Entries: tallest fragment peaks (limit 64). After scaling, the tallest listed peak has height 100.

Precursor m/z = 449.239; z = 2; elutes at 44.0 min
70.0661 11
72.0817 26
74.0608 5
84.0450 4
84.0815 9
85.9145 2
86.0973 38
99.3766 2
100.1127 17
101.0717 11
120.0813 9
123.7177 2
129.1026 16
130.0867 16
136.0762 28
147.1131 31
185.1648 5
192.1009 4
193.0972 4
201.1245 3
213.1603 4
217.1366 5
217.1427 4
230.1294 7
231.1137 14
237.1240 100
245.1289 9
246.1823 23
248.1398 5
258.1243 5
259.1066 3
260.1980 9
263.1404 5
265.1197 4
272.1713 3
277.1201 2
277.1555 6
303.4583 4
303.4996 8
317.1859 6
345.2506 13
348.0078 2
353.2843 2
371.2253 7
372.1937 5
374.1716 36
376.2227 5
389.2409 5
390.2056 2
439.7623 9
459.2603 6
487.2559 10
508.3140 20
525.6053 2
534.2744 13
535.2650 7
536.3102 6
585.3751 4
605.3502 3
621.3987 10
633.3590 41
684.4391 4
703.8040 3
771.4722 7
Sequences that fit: {"TYPFEIK": "98%"}
Modifications: none
Backbone bonds with an ion: 5 of 6
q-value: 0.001
Protein: Probable pseudouridine-5'-phosphatase (Gs1l, Q94529)
Protein positions: 41-47
Protein's organism: Drosophila melanogaster
Fragment annotation: 70.0661: imm(P) | 74.0608: a(1)+ | 84.0450: imm(E-H2O) | 84.0815: imm(K-NH3) | 86.0973: imm(L/I) | 120.0813: imm(F) | 129.1026: y(1)-H2O+ | 130.0867: y(1)-NH3+ | 136.0762: imm(Y) | 147.1131: y(1)+ | 217.1366: int(PF-CO) | 237.1240: a(2)+ | 245.1289: int(PF) | 259.1066: int(FE-H2O) | 260.1980: y(2)+ | 265.1197: b(2)+ | 277.1201: int(FE) | 317.1859: y(5)++ | 374.1716: int(PFE) | 389.2409: y(3)+ | 390.2056: y(6)-NH3++ | 487.2559: int(PFEI) | 536.3102: y(4)+ | 633.3590: y(5)+

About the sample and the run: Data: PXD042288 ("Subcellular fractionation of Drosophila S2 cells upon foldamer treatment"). The sample analysed here came from Drosophila melanogaster. Sample conditions: material: cultured cells; medium: Schneider's Drosophila medium; time: 48 h. The enzyme used for digestion was trypsin. Data were collected with HCD fragmentation on Q Exactive HF.